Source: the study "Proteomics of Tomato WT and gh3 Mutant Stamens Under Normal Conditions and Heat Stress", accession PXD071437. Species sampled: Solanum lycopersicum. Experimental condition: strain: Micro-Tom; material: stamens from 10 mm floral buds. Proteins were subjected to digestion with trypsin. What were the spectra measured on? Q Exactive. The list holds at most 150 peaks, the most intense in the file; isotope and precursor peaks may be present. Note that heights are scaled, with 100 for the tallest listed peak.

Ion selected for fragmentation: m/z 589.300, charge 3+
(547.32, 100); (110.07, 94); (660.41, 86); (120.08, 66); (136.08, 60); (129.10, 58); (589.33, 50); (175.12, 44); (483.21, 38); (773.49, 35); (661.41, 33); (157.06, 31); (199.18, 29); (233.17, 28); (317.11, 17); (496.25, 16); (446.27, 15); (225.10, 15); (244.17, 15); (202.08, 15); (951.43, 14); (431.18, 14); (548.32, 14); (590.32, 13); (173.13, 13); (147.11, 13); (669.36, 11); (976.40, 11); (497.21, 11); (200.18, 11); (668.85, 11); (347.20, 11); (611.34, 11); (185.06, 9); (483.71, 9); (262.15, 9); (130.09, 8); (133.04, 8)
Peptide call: SNDLDHSSHLLTVATR [0.99]
Modified residues: none
Calculated mass: 1764.8755 Da
Matched intensity: 49%
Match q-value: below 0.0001
From protein: Ubiquitin carboxyl-terminal hydrolase (LOC101251658, A0A3Q7JA27)
Location: 141-156
Protein's organism: Solanum lycopersicum
Neutral mass: 1764.878 Da
Order not shown by the fragments: S1-N2, H6-H9, A14-T15
Peaks accounted for: 110.07 imm. H | 175.12 y(1) | 185.06 b(2)-NH3 | 202.08 b(2) | 225.10 int. HS | 317.11 b(3) | 347.20 y(3) | 446.27 y(4) | 497.21 b(9)++ | 547.32 y(5) | 611.34 y(11)++ | 660.41 y(6) | 661.41 y(6) 13C | 668.85 y(12)++ | 773.49 y(7)